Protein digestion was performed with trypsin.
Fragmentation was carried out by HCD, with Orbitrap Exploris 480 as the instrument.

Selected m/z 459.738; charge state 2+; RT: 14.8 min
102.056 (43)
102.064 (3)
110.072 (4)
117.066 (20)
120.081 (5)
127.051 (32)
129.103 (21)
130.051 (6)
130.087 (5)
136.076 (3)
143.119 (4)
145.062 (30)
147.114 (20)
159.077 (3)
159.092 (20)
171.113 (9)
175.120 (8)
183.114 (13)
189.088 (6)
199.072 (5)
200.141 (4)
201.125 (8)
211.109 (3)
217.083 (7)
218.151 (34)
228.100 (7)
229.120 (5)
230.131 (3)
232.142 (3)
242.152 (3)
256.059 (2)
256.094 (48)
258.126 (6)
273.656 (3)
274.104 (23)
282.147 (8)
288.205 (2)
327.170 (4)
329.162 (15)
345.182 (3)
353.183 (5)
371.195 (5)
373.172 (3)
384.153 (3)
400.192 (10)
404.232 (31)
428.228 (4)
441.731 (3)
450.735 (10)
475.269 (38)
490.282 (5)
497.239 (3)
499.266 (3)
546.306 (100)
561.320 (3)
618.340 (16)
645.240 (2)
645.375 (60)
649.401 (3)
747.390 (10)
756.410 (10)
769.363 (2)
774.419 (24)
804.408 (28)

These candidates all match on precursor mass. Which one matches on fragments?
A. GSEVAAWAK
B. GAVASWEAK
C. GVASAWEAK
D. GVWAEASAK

A, which is GSEVAAWAK.

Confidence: 0.99
Annotation: 102.06 (Imm-E); 117.07 (a2); 127.05 (b2-18); 129.10 (y1-18); 130.09 (y1-17); 145.06 (b2); 147.11 (y1); 159.09 (Imm-W); 189.09 (internal SE-28); 199.07 (internal SE-18); 200.14 (y2-18); 201.13 (y2-17); 211.11 (internal EV-18); 217.08 (internal SE); 218.15 (y2); 229.12 (internal EV); 230.13 (internal AW-28); 242.15 (internal VAA); 256.09 (b3-18); 258.13 (internal AW); 273.66 (y5(2+)); 274.10 (b3); 329.16 (internal AAW); 371.20 (internal EVAA); 373.17 (b4); 404.23 (y3); 450.74 (precursor-18(2+)); 475.27 (y4); 497.24 (b6-18); 546.31 (y5); 645.38 (y6); 756.41 (y7-18); 774.42 (y7)
Probably co-isolated: IGEGAAMIR/2 at m/z 459.25, with 171.11 (b2); 175.12 (y1); 288.21 (y2); 490.28 (y4); 561.32 (y5); 618.34 (y6); 747.39 (y7); 804.41 (y8)